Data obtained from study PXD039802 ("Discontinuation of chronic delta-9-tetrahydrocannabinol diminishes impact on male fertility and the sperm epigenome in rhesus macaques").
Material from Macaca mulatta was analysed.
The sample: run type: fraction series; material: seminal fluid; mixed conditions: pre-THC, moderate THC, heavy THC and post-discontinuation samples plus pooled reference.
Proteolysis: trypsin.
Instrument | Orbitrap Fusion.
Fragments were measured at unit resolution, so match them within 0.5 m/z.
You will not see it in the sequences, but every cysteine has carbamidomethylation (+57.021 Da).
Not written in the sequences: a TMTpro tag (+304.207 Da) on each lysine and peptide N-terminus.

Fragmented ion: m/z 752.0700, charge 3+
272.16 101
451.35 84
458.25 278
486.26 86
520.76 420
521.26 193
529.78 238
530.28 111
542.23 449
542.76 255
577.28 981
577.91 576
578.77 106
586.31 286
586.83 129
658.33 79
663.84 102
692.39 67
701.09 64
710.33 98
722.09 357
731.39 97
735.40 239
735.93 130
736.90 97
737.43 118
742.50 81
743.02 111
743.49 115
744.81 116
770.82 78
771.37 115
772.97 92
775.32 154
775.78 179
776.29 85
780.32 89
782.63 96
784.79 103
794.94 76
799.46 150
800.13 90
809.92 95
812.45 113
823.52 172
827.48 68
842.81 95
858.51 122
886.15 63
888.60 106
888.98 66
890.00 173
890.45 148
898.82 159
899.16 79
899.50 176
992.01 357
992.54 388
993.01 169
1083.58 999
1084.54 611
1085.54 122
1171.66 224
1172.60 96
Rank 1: HLMLDGSLPEAQSLWPR (99%)
PTMs: only the fixed ones
Mass error: -0.8 ppm
Bond coverage: 8 of 16
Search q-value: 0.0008
Peak annotations:
- y2, 272.16
- y3, 458.25
- y9, 1083.58
- y9^2, 542.23
- y14^2, 784.79
- b4, 799.46
- b6^2, 486.26
- b7^2, 529.78
- b8, 1171.66
- b8^2, 586.31
- b13^2, 842.81
- b14^2, 899.16
- b15^2, 992.01
- b8-H2O^2, 577.28
- b14-H2O^2, 890.00
- y9 M+1, 1084.54
- b8 M+1, 1172.60